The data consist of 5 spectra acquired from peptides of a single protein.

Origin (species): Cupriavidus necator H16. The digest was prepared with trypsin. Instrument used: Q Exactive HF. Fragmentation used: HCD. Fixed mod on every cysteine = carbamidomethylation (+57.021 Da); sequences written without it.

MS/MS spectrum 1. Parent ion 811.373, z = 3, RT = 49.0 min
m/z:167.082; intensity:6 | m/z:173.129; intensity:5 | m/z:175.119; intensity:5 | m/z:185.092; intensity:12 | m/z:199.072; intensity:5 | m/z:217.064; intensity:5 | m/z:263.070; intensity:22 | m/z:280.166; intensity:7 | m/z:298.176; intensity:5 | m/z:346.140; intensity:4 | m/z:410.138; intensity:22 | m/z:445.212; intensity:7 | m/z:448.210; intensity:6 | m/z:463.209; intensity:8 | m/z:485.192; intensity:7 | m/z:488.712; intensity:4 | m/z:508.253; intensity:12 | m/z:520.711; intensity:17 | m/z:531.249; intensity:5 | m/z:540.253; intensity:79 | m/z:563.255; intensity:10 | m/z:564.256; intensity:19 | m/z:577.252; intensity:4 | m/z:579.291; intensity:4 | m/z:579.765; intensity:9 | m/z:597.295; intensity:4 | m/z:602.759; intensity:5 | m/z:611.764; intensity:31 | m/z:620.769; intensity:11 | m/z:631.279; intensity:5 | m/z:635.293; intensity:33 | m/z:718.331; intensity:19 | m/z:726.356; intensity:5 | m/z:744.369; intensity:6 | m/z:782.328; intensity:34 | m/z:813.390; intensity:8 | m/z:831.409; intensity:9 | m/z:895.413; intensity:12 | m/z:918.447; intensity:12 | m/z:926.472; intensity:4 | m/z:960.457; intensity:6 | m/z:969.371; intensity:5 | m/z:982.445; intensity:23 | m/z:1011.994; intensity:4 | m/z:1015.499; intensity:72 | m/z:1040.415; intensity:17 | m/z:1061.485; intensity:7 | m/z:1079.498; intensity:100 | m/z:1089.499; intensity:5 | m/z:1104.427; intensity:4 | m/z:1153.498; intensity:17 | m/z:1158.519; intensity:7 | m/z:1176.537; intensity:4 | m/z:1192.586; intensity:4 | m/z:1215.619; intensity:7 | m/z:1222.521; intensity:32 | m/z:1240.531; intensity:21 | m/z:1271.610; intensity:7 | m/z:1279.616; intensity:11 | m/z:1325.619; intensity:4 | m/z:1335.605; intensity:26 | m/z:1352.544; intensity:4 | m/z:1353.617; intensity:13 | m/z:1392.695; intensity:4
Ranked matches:
1. M(+15.99)DFSFTSHAISIPSIM(+15.99)ATCQR [99%]
Peak identities:
m/z 167.082: int. PS-18
m/z 175.119: y_1
m/z 185.092: int. PS
m/z 199.072: b_2-64
m/z 263.070: b_2
m/z 280.166: int. SIP-18
m/z 298.176: int. SIP
m/z 346.140: b_3-64
m/z 410.138: b_3
m/z 445.212: int. PSIM(+15.99)
m/z 448.210: y_7^2
m/z 463.209: y_3
m/z 485.192: b_8^2
m/z 508.253: y_9-64^2
m/z 520.711: b_9^2
m/z 531.249: y_9-18^2
m/z 540.253: y_9^2
m/z 564.256: y_4
m/z 577.252: b_10^2
m/z 611.764: b_11-18^2
m/z 620.769: b_11^2
m/z 635.293: y_5
m/z 718.331: y_6-64
m/z 782.328: y_6
m/z 831.409: y_7-64
m/z 895.413: y_7
m/z 918.447: y_8-64
m/z 969.371: b_8
m/z 982.445: y_8
m/z 1011.994: y_18^2
m/z 1015.499: y_9-64
m/z 1040.415: b_9
m/z 1061.485: y_9-18
m/z 1079.498: y_9
m/z 1089.499: b_10-64
m/z 1153.498: b_10
m/z 1176.537: b_11-64
m/z 1192.586: y_10
m/z 1215.619: y_11-64
m/z 1222.521: b_11-18
m/z 1240.531: b_11
m/z 1279.616: y_11
m/z 1325.619: a_12
m/z 1335.605: b_12-18
m/z 1353.617: b_12
m/z 1392.695: y_12

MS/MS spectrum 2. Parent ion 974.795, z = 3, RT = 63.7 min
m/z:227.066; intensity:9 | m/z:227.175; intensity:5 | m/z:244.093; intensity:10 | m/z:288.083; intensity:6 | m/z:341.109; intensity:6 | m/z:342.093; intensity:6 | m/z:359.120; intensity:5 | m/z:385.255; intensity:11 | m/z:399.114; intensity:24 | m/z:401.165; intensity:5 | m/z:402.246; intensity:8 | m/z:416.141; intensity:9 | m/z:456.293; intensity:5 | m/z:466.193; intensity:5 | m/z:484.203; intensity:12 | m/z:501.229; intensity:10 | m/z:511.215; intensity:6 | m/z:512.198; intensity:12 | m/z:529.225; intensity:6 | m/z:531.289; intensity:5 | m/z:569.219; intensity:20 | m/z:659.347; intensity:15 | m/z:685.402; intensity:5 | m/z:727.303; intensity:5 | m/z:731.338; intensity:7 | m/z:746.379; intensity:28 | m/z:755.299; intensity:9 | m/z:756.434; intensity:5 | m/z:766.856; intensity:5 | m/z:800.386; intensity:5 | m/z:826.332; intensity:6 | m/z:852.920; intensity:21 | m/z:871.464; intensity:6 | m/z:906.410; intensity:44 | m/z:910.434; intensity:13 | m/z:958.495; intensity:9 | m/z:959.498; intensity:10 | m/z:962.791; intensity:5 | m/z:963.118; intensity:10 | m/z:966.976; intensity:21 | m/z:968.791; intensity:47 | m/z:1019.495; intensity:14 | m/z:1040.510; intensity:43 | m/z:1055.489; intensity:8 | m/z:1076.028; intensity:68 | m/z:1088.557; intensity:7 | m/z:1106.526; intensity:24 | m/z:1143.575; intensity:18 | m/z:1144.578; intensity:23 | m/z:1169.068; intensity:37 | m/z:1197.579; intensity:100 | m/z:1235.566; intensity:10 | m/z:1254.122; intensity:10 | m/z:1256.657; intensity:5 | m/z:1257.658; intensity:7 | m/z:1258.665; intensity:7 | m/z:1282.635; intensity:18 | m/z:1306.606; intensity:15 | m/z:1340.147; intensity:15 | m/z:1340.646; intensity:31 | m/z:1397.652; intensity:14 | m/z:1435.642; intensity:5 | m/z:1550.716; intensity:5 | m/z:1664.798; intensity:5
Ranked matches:
1. QDDGLGWAFIDRLEAESLCSGAEVQR [99%]
Peak identities:
m/z 227.066: b_2-17
m/z 244.093: b_2
m/z 288.083: int. DDG
m/z 341.109: b_3-18
m/z 342.093: b_3-17
m/z 359.120: b_3
m/z 399.114: b_4-17
m/z 401.165: int. DDGL
m/z 402.246: y_3
m/z 416.141: b_4
m/z 501.229: a_5
m/z 511.215: b_5-18
m/z 512.198: b_5-17
m/z 529.225: b_5
m/z 531.289: y_4
m/z 569.219: b_6-17
m/z 659.347: y_6
m/z 746.379: y_7
m/z 755.299: b_7-17
m/z 826.332: b_8-17
m/z 852.920: y_15^2
m/z 906.410: y_8
m/z 910.434: y_16^2
m/z 966.976: y_17^2
m/z 968.791: prec-18^3
m/z 1019.495: y_9
m/z 1040.510: y_18^2
m/z 1076.028: y_19^2
m/z 1106.526: y_10
m/z 1169.068: y_20^2
m/z 1197.579: y_21^2
m/z 1235.566: y_11
m/z 1254.122: y_22^2
m/z 1282.635: y_23^2
m/z 1306.606: y_12
m/z 1340.147: y_24^2
m/z 1340.646: y_24^2+i
m/z 1397.652: y_25^2
m/z 1435.642: y_13

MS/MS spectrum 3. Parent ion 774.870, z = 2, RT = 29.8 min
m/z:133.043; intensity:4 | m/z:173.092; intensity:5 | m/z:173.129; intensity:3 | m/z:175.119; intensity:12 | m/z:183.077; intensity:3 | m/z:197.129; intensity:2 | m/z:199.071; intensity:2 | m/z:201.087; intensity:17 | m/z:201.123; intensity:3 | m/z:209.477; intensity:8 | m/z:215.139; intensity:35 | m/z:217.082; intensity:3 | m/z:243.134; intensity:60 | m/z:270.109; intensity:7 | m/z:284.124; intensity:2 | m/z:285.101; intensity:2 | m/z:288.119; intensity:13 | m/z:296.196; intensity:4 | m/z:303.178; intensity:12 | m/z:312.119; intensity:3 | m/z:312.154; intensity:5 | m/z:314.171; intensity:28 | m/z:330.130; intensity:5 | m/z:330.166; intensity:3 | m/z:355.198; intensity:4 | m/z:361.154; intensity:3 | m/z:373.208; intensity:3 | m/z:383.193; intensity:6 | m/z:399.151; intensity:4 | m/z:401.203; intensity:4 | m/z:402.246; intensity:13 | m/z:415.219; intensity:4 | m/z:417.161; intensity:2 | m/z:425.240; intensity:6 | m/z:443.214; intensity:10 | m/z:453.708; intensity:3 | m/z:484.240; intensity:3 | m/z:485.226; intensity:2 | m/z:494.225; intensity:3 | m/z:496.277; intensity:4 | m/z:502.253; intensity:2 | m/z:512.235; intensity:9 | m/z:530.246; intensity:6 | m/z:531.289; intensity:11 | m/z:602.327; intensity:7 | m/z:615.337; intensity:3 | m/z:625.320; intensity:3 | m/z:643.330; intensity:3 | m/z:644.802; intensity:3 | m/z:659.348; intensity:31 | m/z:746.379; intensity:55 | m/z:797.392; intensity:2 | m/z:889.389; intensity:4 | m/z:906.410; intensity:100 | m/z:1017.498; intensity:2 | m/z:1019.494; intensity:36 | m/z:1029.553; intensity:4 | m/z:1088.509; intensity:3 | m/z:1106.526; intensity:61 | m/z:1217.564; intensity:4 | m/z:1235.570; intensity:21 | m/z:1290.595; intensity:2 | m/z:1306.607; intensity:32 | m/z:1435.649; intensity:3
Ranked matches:
1. LEAESLCSGAEVQR [99%]
Peak identities:
m/z 133.043: C(cam) immonium
m/z 173.092: int. EA-28
m/z 173.129: int. SL-28
m/z 175.119: y_1
m/z 183.077: int. EA-18
m/z 199.071: int. ES-18
m/z 201.087: int. EA
m/z 201.123: int. SL
m/z 215.139: a_2
m/z 217.082: int. ES
m/z 243.134: b_2
m/z 270.109: int. AES-18
m/z 288.119: int. AES
m/z 303.178: y_2
m/z 312.119: int. EAE-18
m/z 312.154: int. ESL-18
m/z 314.171: b_3
m/z 330.130: int. EAE
m/z 330.166: int. ESL
m/z 361.154: int. SLC
m/z 401.203: int. AESL
m/z 402.246: y_3
m/z 415.219: a_4
m/z 417.161: int. EAES
m/z 443.214: b_4
m/z 453.708: y_8^2
m/z 502.253: a_5
m/z 512.235: b_5-18
m/z 530.246: b_5
m/z 531.289: y_4
m/z 602.327: y_5
m/z 615.337: a_6
m/z 625.320: b_6-18
m/z 643.330: b_6
m/z 644.802: y_12-18^2
m/z 659.348: y_6
m/z 746.379: y_7
m/z 889.389: y_8-17
m/z 906.410: y_8
m/z 1019.494: y_9
m/z 1088.509: y_10-18
m/z 1106.526: y_10
m/z 1217.564: y_11-18
m/z 1235.570: y_11
m/z 1306.607: y_12
m/z 1435.649: y_13

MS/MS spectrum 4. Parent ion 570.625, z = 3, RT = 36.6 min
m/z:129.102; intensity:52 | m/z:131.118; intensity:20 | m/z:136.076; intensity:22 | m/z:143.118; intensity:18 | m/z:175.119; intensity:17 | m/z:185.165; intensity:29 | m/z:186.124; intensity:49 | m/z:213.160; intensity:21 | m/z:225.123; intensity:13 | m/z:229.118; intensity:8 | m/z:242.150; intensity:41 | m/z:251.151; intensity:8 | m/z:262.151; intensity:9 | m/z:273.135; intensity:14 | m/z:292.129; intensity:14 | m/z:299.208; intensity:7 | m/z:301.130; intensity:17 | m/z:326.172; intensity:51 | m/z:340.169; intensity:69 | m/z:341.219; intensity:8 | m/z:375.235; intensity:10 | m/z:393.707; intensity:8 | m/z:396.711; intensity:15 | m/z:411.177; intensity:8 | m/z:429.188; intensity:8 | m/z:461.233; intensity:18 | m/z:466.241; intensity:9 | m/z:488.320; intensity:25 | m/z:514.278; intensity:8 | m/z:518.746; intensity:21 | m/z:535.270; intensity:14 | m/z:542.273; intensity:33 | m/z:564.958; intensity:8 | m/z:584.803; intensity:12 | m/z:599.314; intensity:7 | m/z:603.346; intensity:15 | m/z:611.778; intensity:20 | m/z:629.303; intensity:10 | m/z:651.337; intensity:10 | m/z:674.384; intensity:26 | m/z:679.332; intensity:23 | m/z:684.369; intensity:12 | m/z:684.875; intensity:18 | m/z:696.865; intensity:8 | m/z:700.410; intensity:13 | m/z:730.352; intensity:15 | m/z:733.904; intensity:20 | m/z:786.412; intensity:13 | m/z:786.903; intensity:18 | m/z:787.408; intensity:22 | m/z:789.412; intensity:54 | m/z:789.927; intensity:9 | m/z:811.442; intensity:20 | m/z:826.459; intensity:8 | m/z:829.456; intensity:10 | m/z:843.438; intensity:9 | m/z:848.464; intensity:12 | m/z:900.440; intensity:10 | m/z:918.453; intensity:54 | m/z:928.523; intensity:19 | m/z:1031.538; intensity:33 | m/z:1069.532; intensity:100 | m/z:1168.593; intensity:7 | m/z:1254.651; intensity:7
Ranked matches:
1. HYQLHLEDADLISR [99%]
Peak identities:
m/z 136.076: Y immonium
m/z 175.119: y_1
m/z 229.118: int. DL
m/z 242.150: int. QL
m/z 251.151: int. LH
m/z 262.151: y_2
m/z 273.135: a_2
m/z 292.129: int. YQ
m/z 301.130: b_2
m/z 340.169: b_5^2
m/z 375.235: y_3
m/z 396.711: b_6^2
m/z 411.177: b_3-18
m/z 429.188: b_3
m/z 461.233: b_7^2
m/z 488.320: y_4
m/z 514.278: a_4
m/z 518.746: b_8^2
m/z 542.273: b_4
m/z 584.803: y_10^2
m/z 603.346: y_5
m/z 611.778: b_10^2
m/z 651.337: a_5
m/z 674.384: y_6
m/z 679.332: b_5
m/z 696.865: y_12-17^2
m/z 786.903: y_13^2
m/z 787.408: y_13^2+i
m/z 789.412: y_7
m/z 900.440: y_8-18
m/z 918.453: y_8
m/z 1031.538: y_9
m/z 1168.593: y_10

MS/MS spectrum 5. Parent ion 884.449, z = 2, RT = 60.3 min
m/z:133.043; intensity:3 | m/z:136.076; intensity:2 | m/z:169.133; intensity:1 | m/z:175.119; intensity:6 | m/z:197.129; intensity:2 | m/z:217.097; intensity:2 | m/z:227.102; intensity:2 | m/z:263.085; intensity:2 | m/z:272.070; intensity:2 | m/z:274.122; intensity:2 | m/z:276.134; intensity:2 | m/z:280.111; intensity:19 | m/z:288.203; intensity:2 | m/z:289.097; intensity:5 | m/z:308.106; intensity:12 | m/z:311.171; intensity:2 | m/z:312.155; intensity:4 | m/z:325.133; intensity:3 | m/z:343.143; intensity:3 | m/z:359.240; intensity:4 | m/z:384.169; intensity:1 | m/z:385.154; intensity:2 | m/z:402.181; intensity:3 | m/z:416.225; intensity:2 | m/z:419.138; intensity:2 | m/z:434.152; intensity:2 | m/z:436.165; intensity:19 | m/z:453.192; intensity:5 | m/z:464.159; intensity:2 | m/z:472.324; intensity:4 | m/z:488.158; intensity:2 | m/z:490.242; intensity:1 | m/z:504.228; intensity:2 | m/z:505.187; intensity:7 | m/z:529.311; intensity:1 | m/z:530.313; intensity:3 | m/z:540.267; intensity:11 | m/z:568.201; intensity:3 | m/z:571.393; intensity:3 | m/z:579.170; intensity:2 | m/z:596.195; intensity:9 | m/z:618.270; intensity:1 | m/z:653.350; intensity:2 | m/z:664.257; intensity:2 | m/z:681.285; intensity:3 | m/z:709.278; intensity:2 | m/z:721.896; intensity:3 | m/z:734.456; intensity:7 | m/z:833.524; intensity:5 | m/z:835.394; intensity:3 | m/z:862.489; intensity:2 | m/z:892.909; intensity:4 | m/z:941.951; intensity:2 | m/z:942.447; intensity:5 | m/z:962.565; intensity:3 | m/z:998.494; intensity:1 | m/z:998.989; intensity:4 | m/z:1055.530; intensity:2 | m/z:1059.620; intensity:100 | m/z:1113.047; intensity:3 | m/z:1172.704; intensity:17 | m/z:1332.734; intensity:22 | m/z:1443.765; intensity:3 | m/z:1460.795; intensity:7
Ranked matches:
1. CFQCLPEVYVLAIR [99%]
Peak identities:
m/z 133.043: a_1
m/z 136.076: Y immonium
m/z 175.119: y_1
m/z 227.102: int. PE
m/z 274.122: int. CL
m/z 276.134: int. FQ
m/z 280.111: a_2
m/z 288.203: y_2
m/z 289.097: int. QC
m/z 308.106: b_2
m/z 359.240: y_3
m/z 402.181: int. QCL
m/z 419.138: b_3-17
m/z 436.165: b_3
m/z 472.324: y_4
m/z 530.313: y_9^2
m/z 568.201: a_4
m/z 571.393: y_5
m/z 579.170: b_4-17
m/z 596.195: b_4
m/z 681.285: a_5
m/z 709.278: b_5
m/z 721.896: y_12-18^2
m/z 734.456: y_6
m/z 833.524: y_7
m/z 962.565: y_8
m/z 1059.620: y_9
m/z 1172.704: y_10
m/z 1332.734: y_11
m/z 1443.765: y_12-17
m/z 1460.795: y_12

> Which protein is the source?
Hydrogenase maturation protease (hoxW, Q79IP0).

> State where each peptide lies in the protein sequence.
QDDGLGWAFIDRLEAESLCSGAEVQR (31-56), LEAESLCSGAEVQR (43-56), HYQLHLEDADLISR (57-70), MDFSFTSHAISIPSIMATCQR (97-117), CFQCLPEVYVLAIR (118-131).

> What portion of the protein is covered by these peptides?
Coverage = 75/165 residues = 45%.